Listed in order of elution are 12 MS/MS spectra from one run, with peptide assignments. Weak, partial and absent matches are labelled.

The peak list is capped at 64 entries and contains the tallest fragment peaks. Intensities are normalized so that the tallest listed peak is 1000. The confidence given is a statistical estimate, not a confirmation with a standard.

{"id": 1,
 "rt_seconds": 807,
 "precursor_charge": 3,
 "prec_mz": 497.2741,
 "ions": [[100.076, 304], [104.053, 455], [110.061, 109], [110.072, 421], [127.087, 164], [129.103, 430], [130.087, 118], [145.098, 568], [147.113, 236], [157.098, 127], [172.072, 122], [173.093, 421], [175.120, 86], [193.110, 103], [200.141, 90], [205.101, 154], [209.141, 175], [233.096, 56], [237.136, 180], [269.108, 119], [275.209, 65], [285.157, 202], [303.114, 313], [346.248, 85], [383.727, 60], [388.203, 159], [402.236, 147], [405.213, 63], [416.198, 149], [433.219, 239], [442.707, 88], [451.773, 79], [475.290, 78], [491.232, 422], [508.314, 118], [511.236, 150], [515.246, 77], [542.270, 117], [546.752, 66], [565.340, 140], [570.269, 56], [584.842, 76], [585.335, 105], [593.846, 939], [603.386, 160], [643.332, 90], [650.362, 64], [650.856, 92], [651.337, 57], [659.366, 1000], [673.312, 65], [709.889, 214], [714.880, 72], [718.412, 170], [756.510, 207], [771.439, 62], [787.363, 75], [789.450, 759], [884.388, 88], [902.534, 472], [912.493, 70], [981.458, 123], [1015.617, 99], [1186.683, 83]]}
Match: ATMGNLIADKEAKK
Match confidence: confident
Other contenders: none
Fragment assignments: 659.37: y12++; 593.85: y11++; 789.45: y7; 145.10: a2; 902.53: y8; 104.05: Imm-M; 129.10: y1-H2O; 173.09: b2; 303.11: internal MGN; 147.11: y1; 709.89: y13++; 285.16: internal GNL; 718.41: y6; 603.39: y5; 205.10: internal TM-CO; 416.20: internal MGNL; 565.34: y10++; 172.07: internal GN; 508.31: y9++; 130.09: y1-NH3; 585.34: y11-NH3++; 1015.62: y9; 650.86: y12-NH3++; 200.14: internal AK; 346.25: y3; 1186.68: y11; 451.77: y8++; 475.29: y4; 584.84: y11-H2O++; 275.21: y2; 650.36: y12-H2O++; 771.44: y7-H2O; 570.27: b6-H2O; 233.10: internal TM
Likely also present: HMIEPPNMHTER [z=3] - 175.12: y1; 269.11: b2; 405.21: y3; 511.24: b4; 542.27: y4; 673.31: y5; 981.46: y8

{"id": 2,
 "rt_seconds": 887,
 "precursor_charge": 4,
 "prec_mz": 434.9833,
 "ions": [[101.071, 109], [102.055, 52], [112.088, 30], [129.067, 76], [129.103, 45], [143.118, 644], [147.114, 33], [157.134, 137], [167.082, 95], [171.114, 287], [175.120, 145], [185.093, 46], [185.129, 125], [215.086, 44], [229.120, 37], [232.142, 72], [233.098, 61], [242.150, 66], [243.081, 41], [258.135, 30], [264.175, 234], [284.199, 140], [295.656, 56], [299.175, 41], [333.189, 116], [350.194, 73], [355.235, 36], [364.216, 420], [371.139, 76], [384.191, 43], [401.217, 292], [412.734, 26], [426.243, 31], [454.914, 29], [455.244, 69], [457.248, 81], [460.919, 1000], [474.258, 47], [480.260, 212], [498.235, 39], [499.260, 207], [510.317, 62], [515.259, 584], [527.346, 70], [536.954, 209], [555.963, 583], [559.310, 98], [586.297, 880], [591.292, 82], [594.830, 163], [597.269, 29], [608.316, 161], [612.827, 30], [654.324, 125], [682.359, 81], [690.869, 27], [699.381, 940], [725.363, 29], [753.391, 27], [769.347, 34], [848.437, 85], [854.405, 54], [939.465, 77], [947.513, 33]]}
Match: AGLDPVRDADAEPVRR
Match confidence: confident
Other contenders: none
Fragment assignments: 460.92: y12+++; 555.96: y15+++; 364.22: y6++; 264.18: y4++; 536.95: y14+++; 499.26: y13+++; 175.12: y1; 654.32: b13++; 101.07: a2; 682.36: y12-NH3++; 457.25: y8++; 129.07: b2; 527.35: y4; 242.15: b3; 510.32: y4-NH3; 102.06: Imm-E; 112.09: Imm-R-NH3; 690.87: y12++
Likely also present: GILANPER [z=2] - 171.11: b2; 284.20: b3; 355.24: b4; 401.22: y3; 515.26: y4; 586.30: y5; 699.38: y6

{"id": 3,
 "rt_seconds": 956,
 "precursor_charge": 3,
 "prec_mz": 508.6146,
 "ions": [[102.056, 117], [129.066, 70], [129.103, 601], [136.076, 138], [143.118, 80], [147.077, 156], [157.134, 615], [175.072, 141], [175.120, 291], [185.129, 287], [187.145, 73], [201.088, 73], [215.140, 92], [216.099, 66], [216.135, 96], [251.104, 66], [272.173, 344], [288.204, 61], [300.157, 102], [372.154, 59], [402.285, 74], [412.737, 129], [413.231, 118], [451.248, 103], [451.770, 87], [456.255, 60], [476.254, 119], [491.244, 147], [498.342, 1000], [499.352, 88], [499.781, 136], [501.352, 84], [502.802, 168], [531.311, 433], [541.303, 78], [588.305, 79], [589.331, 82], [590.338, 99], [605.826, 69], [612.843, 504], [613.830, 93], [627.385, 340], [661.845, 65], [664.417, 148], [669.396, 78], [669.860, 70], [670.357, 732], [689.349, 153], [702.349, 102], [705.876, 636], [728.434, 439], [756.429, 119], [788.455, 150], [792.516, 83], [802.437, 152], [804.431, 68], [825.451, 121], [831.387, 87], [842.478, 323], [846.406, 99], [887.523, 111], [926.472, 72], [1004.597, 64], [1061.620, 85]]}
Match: LADYGPDKYVVKR
Match confidence: confident
Other contenders: none
Fragment assignments: 670.36: y11++; 705.88: y12++; 157.13: a2; 612.84: y10++; 531.31: y9++; 175.12: y1; 185.13: b2; 502.80: y8++; 664.42: y5; 136.08: Imm-Y; 300.16: b3; 1061.62: y9; 501.35: y4; 792.52: y6; 402.29: y3; 661.85: y11-NH3++; 1004.60: y8
Likely also present: SSNTEPLLR [z=2] - 175.07: b2; 288.20: y2; 498.34: y4; 627.39: y5; 728.43: y6; 842.48: y7

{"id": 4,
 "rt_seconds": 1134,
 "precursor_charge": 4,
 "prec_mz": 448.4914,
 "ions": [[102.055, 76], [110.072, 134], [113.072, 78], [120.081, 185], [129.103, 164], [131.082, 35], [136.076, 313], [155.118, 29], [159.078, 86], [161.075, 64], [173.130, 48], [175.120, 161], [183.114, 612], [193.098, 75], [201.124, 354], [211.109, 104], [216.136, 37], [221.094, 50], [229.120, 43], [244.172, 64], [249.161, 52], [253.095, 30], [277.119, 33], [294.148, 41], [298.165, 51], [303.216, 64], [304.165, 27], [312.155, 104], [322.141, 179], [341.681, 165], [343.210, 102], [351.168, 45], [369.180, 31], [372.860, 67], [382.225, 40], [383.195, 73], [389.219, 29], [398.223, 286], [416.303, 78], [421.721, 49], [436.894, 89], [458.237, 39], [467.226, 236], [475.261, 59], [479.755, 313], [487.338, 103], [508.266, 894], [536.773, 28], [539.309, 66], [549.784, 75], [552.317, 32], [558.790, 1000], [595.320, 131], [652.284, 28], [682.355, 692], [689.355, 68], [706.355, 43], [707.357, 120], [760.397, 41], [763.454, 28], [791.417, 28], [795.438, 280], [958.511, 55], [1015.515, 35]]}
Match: HDKFWKGEFEALKR
Match confidence: fairly confident
Other contenders: none
Fragment assignments: 120.08: Imm-F; 175.12: y1; 110.07: Imm-H; 487.34: y4; 416.30: y3; 102.06: Imm-E; 539.31: y9++; 244.17: y4++; 303.22: y2; 475.26: y8++; 298.17: y7+++; 421.72: b6++; 382.23: y6++; 253.10: b2; 763.45: y6
Likely also present: EVTGYISKYER [z=3] - 229.12: b2; 304.17: y2; 467.23: y3; 595.32: y4; 682.36: y5; 795.44: y6

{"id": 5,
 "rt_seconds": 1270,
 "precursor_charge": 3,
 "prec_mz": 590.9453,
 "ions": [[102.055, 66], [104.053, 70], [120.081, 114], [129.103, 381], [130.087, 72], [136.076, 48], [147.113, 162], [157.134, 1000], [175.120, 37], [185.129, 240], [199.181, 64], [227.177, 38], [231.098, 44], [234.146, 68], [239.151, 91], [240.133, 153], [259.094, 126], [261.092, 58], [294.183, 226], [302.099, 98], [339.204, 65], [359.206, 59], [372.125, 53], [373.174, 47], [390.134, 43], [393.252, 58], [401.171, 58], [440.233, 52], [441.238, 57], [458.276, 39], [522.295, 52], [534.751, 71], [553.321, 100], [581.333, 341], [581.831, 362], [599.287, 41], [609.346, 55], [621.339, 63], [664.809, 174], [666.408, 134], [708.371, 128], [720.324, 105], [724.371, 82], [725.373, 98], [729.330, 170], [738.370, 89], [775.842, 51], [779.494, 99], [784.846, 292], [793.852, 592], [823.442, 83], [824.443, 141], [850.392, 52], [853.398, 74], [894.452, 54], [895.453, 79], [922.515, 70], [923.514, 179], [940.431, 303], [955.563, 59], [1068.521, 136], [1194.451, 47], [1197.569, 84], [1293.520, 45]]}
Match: AIEEMEKSDSEEVFK
Match confidence: confident
Other contenders: none
Fragment assignments: 157.13: a2; 793.85: y13++; 129.10: y1-H2O; 940.43: y8; 784.85: y13-H2O++; 185.13: b2; 294.18: y2; 664.81: y11++; 729.33: y12++; 147.11: y1; 1068.52: y9; 259.09: internal EE; 120.08: Imm-F; 720.32: y12-H2O++; 738.37: y6; 1197.57: y10; 853.40: y7; 130.09: y1-NH3; 104.05: Imm-M; 102.06: Imm-E; 393.25: y3; 261.09: internal EM; 372.13: internal EEM-H2O; 522.30: y4; 850.39: y14++; 231.10: internal EE-CO; 390.13: internal EEM; 599.29: y10++
Likely also present: NGNWSYVSPR [z=2] - 175.12: y1; 359.21: y3; 458.28: y4; 621.34: y5; 708.37: y6; 894.45: y7

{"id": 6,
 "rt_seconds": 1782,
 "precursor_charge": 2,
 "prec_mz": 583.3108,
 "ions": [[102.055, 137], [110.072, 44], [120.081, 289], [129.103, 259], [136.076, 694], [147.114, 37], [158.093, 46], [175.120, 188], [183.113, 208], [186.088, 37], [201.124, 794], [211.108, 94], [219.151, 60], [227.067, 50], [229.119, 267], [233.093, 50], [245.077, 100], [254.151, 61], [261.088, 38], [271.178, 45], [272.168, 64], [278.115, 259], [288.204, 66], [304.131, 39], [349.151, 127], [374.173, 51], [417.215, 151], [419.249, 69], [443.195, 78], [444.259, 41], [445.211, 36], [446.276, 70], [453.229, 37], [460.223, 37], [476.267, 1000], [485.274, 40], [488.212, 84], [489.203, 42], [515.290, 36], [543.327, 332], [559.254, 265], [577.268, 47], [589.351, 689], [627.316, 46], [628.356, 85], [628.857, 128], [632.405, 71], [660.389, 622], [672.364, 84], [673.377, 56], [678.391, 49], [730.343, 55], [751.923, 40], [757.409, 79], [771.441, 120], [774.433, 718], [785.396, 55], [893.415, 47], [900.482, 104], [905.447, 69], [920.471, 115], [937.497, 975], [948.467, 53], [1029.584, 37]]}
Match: EVYNAIGMLR
Match confidence: confident
Other contenders: none
Fragment assignments: 476.27: y4; 937.50: y8; 201.12: a2; 774.43: y7; 136.08: Imm-Y; 589.35: y5; 660.39: y6; 229.12: b2; 559.25: b5-H2O; 278.12: internal YN; 175.12: y1; 102.06: a1; 349.15: internal YNA; 920.47: y8-NH3; 211.11: b2-H2O; 488.21: b4-H2O; 757.41: y7-NH3; 419.25: y3; 288.20: y2; 730.34: b7-NH3; 374.17: b3-H2O; 577.27: b5; 158.09: y1-NH3; 271.18: y2-NH3; 489.20: b4-NH3; 186.09: internal NA
Likely also present: EDFVGGLKEVEPSALR [z=3] - 245.08: b2; 446.28: y4; 543.33: y5; 771.44: y7; 900.48: y8

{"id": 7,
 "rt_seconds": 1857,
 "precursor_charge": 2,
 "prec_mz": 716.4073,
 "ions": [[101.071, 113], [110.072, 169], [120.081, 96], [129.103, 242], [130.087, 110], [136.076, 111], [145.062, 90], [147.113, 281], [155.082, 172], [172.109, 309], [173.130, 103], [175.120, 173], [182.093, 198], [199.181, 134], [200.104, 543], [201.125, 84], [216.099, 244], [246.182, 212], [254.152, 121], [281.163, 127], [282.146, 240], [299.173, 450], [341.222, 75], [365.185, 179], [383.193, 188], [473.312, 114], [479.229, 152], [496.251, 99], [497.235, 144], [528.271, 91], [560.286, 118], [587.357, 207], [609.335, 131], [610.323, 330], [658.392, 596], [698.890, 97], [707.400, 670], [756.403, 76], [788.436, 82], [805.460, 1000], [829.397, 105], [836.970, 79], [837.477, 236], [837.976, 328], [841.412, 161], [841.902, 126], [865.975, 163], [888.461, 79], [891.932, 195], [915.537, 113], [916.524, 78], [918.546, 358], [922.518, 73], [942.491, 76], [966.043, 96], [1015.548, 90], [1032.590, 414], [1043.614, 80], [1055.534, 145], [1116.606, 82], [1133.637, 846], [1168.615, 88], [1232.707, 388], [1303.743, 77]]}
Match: QAVTNLFANNIVK
Match confidence: confident
Other contenders: none
Fragment assignments: 805.46: y7; 1133.64: y10; 707.40: precursor-H2O++; 658.39: y6; 200.10: b2; 299.17: b3; 1032.59: y9; 1232.71: y11; 918.55: y8; 610.32: b6-NH3; 172.11: a2; 147.11: y1; 216.10: internal TN; 129.10: y1-H2O; 282.15: b3-NH3; 246.18: y2; 587.36: y5; 182.09: b2-H2O; 383.19: b4-NH3; 1055.53: b10-H2O; 497.24: b5-NH3; 609.34: b6-H2O; 281.16: b3-H2O; 473.31: y4; 101.07: a1; 130.09: y1-NH3; 173.13: internal VT-CO; 496.25: b5-H2O; 120.08: Imm-F; 1168.62: b11-H2O; 201.13: internal VT; 1116.61: y10-NH3; 788.44: y7-NH3; 1303.74: y12; 756.40: b7-H2O

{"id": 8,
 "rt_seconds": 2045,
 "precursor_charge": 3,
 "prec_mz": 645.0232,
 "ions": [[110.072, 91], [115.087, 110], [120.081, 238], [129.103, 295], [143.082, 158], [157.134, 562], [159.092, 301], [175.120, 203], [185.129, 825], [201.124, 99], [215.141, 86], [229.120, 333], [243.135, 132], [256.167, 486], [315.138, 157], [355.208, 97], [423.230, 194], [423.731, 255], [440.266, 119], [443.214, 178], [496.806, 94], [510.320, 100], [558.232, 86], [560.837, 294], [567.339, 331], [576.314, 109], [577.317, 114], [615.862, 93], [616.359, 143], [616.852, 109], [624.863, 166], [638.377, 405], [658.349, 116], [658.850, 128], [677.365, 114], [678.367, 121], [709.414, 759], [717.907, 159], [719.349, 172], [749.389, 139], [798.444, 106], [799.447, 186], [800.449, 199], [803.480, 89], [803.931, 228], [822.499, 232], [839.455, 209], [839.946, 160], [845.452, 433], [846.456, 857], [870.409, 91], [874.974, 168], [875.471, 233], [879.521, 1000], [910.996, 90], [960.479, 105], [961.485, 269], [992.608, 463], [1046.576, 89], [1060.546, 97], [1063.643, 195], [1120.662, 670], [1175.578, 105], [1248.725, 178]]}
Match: LAAAGDWQGALGLAAGHVVR
Match confidence: confident
Other contenders: none
Fragment assignments: 879.52: y9; 185.13: b2; 709.41: y7; 1120.66: y12; 157.13: a2; 256.17: b3; 992.61: y10; 638.38: y6; 567.34: y5; 159.09: Imm-W; 560.84: y12++; 875.47: y18++ iso1; 822.50: y8; 803.93: y16++; 839.46: y17++; 175.12: y1; 1063.64: y11; 1248.73: y13; 874.97: y18++; 624.86: y13++; 717.91: y14++; 143.08: internal AA; 440.27: y9++; 115.09: internal AA-CO; 510.32: y4; 355.21: y7++; 496.81: y10++; 110.07: Imm-H; 870.41: b9

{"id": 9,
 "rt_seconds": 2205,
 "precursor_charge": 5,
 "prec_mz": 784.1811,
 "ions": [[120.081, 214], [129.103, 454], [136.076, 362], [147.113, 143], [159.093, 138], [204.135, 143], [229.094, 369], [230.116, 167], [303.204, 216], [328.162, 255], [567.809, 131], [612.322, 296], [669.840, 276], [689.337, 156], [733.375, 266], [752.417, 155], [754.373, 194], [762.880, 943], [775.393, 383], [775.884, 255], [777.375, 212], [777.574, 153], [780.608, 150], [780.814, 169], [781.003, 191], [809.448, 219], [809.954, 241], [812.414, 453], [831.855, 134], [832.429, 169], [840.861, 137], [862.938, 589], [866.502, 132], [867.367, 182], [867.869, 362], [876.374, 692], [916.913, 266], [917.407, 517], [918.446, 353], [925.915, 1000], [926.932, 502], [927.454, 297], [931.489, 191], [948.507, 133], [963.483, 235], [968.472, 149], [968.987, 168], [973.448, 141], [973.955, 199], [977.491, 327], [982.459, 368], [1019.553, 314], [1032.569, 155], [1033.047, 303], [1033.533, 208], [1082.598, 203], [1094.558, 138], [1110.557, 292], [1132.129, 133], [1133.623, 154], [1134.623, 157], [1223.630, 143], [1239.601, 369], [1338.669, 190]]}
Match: QSNKDDEFTERGDASAVLTQTVWDGFATSSRVDVGK
Match confidence: fairly confident
Other contenders: none
Fragment assignments: 925.92: b17++; 762.88: y14++; 876.37: b16++; 862.94: y16++; 917.41: b17-NH3++; 129.10: y1-H2O; 812.41: y15++; 982.46: b18++; 867.87: b16-NH3++; 918.45: y17-NH3++; 977.49: y18++; 1019.55: y10; 612.32: y12++; 669.84: y13++; 916.91: b17-H2O++; 303.20: y3; 120.08: Imm-F; 973.96: b18-H2O++ iso1; 754.37: y14-NH3++; 931.49: y9-NH3; 1338.67: y13; 867.37: b16-H2O++; 230.12: internal TQ; 204.14: y2; 147.11: y1; 973.45: b18-H2O++; 159.09: Imm-W; 840.86: b15++; 831.86: b15-H2O++; 948.51: y9

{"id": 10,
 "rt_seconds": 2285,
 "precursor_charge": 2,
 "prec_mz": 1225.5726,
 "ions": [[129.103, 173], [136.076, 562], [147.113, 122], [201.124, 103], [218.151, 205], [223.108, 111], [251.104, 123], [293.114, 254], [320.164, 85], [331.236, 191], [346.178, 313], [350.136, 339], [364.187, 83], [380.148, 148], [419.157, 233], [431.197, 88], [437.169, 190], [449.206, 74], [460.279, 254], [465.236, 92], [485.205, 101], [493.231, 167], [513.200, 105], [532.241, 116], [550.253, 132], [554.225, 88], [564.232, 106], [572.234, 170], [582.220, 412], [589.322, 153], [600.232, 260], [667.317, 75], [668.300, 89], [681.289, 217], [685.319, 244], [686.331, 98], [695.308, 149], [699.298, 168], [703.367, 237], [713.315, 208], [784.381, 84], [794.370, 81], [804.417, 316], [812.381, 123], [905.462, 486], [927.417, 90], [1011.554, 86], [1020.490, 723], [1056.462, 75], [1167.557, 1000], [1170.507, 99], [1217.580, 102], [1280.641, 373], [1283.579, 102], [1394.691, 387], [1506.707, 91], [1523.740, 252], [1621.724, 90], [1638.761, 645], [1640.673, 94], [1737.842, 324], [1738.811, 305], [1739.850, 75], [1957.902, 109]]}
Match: ISYEGYVDENLFDTTNEELAK
Match confidence: confident
Other contenders: none
Fragment assignments: 1167.56: y10; 1020.49: y9; 1638.76: y14; 136.08: Imm-Y; 905.46: y8; 1394.69: y12; 1280.64: y11; 350.14: internal YEG; 1737.84: y15; 804.42: y7; 346.18: b3-H2O; 293.11: internal YE; 460.28: y4; 1523.74: y13; 685.32: a6; 703.37: y6; 713.32: b6; 218.15: y2; 331.24: y3; 437.17: internal SYEG; 129.10: y1-H2O; 493.23: b4; 589.32: y5; 695.31: b6-H2O; 380.15: internal SYE; 550.25: b5; 251.10: internal SY; 812.38: b7; 147.11: y1; 532.24: b5-H2O; 223.11: internal SY-CO; 1957.90: y17; 513.20: internal YEGY; 201.12: b2; 1283.58: b11; 1170.51: b10; 686.33: y6-NH3; 465.24: a4; 1506.71: y13-NH3; 927.42: b8; 1621.72: y14-NH3; 320.16: internal GYV; 364.19: b3; 794.37: b7-H2O; 1056.46: b9; 449.21: internal EGYV

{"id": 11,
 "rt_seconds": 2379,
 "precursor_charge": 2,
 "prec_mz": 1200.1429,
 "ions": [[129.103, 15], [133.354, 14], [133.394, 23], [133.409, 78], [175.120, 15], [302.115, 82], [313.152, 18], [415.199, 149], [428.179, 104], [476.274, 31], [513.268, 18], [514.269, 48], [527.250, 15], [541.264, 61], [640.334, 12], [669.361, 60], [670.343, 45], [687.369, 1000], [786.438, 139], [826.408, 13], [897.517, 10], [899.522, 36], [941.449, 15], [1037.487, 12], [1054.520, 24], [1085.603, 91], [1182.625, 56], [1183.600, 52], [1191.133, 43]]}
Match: ATGPVIAQHAAAWLDAPEALAAVR
Match confidence: tentative
Other contenders: none
Fragment assignments: 1085.60: y21++; 1191.13: precursor-H2O++; 175.12: y1; 897.52: y9

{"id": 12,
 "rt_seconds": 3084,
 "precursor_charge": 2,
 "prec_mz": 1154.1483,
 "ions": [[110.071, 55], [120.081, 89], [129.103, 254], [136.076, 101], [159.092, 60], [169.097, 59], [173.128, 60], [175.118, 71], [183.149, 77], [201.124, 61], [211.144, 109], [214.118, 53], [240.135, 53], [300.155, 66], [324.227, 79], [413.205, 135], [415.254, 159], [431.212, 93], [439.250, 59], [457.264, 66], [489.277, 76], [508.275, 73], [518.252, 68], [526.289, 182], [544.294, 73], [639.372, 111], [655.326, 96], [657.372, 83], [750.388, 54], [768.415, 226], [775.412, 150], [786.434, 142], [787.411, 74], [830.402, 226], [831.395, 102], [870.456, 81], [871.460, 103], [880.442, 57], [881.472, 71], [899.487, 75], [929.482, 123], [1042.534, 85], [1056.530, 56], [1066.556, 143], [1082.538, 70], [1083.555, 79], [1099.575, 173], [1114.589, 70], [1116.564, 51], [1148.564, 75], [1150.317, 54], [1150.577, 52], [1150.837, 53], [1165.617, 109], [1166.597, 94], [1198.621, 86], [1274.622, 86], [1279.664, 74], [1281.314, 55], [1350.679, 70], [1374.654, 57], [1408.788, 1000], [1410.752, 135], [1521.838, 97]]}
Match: SIETILEIPIVGIVPEDTNVR
Match confidence: confident
Other contenders: none
Fragment assignments: 1408.79: y13; 830.40: y7; 768.42: b7-H2O; 526.29: b5-H2O; 1099.58: y10; 786.43: b7; 413.21: b4-H2O; 929.48: y8; 639.37: b6-H2O; 211.14: internal IP; 1521.84: y14; 431.21: b4; 1198.62: y11; 1042.53: y9; 657.37: b6; 324.23: internal IPI; 183.15: internal IP-CO; 489.28: y4; 544.29: b5; 175.12: y1; 1082.54: y10-NH3; 457.26: internal IETI; 201.12: b2; 173.13: a2; 214.12: internal NV

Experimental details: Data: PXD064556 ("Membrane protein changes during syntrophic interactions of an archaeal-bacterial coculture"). Species listed for the study: Nitratidesulfovibrio vulgaris str. Hildenborough and Methanococcus maripaludis S2. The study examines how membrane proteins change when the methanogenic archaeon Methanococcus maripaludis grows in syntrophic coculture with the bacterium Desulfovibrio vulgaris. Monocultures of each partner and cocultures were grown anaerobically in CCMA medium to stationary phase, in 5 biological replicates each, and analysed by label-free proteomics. Sample conditions: material: whole cells; medium: CCMA medium, anaerobic, 37 °C; time: stationary phase. Protease for the digest: trypsin. Acquired on Orbitrap Exploris 480 with HCD.